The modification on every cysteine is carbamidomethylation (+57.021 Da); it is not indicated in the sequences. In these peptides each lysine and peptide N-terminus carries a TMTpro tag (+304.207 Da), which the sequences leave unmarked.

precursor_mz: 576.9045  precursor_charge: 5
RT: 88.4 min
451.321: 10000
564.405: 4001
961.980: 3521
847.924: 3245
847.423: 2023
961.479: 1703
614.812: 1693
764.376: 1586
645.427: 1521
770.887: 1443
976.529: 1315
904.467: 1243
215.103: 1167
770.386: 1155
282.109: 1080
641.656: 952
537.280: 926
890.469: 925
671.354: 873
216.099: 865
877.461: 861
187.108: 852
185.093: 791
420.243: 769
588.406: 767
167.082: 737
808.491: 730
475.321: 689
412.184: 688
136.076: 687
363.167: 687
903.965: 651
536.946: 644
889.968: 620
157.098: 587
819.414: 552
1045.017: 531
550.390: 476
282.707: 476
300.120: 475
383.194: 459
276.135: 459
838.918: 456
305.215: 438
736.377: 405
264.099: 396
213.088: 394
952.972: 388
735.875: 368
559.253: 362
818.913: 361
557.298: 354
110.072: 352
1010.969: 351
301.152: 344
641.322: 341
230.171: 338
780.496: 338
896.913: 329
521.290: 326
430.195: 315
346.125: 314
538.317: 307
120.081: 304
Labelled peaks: y1 +K = 451.32 | y2 +I = 564.41 | y2++ = 282.71 | b1 +D = 420.24 | b2 +T = 521.29 | b4 +QD = 764.38 | b5 +I = 877.46 | b6 +V = 976.53 | b7++ +H = 557.30 | b8++ +D = 614.81 | b9++ +L = 671.35 | b10++ +E = 735.88 | b11-H3PO4++ = 770.39 | b12-H3PO4++ = 818.91 | b13-H3PO4++ = 847.42 | b14-H3PO4++ = 903.97 | b15-H3PO4++ = 961.48 | a4 = 736.38 | int(PS-CO) = 157.10 | int(PS-H2O) = 167.08 | int(PS) = 185.09 | int(DP) = 213.09 | int(DPS-H2O) = 282.11 | int(DPS) = 300.12 | int(PGID) = 383.19 | Imm-H = 110.07 | cleaved tag = 305.22 | b11-H3PO4++ M+1 = 770.89 | b12-H3PO4++ M+1 = 819.41 | b13-H3PO4++ M+1 = 847.92 | b14-H3PO4++ M+1 = 904.47 | b15-H3PO4++ M+1 = 961.98
Candidate: DTQDIVHDLES[+79.9663]PGIDPSIIK (almost certain)
Modifications: phosphorylation on S11
Calculated mass: 2879.4815 Da
Mass error: +1.6 ppm
Matched intensity: 70%
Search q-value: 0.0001
Precursor neutral mass: 2879.486 Da
Residues the ladder does not order: Q3-D4, S11-I18

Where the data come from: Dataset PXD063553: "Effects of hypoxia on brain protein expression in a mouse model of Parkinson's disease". Source species: Mus musculus. The study tests whether chronic continuous hypoxia (11% oxygen) prevents neurodegeneration in a mouse Parkinson's disease model made by intrastriatal injection of alpha-synuclein preformed fibrils, with alpha-synuclein monomer as the control. Substantia nigra proteomes and phosphoproteomes from four groups (monomer or fibril injection, each under normoxia or hypoxia) were quantified by TMTpro multiplexing. Conditions of this sample: strain: C57BL/6J; material: substantia nigra; extract: phosphopeptide enrichment (Fe-NTA); method: TMTpro multiplex, Orbitrap LC-MS/MS; mixed conditions: alpha-synuclein monomer or preformed fibril injection, normoxia (21% oxygen) or hypoxia (11% oxygen). The protease used was trypsin. Fragmented using HCD.